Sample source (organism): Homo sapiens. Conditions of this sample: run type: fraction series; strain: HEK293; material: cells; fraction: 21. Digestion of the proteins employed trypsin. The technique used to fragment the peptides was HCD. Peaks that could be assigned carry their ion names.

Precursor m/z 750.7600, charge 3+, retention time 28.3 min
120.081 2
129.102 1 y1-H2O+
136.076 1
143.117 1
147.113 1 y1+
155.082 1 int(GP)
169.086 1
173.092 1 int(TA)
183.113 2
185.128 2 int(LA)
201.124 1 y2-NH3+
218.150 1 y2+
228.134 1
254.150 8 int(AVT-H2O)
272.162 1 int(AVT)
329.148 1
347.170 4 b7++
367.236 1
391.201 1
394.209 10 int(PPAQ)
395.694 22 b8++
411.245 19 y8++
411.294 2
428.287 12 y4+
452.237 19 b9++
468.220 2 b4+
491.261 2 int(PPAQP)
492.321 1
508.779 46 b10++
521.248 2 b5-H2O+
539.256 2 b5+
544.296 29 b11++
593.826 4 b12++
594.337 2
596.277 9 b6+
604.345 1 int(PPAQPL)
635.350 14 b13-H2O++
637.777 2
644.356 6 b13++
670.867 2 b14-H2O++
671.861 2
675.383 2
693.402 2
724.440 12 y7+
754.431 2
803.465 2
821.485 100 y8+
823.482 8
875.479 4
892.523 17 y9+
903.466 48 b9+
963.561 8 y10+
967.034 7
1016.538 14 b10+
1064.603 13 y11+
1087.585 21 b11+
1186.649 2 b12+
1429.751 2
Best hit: [Carbamyl]-SLHSAGPPLLAVTAAPPAQPLAK
How sure: confident, 99%
Other contenders: -
Molecular formula: C102H168N28O29
Mass error: +2.2 ppm
Matched intensity: 90%
Protein: Bromodomain-containing protein 2 (BRD2, P25440)
Species: Homo sapiens
Precursor neutral mass: 2249.258 Da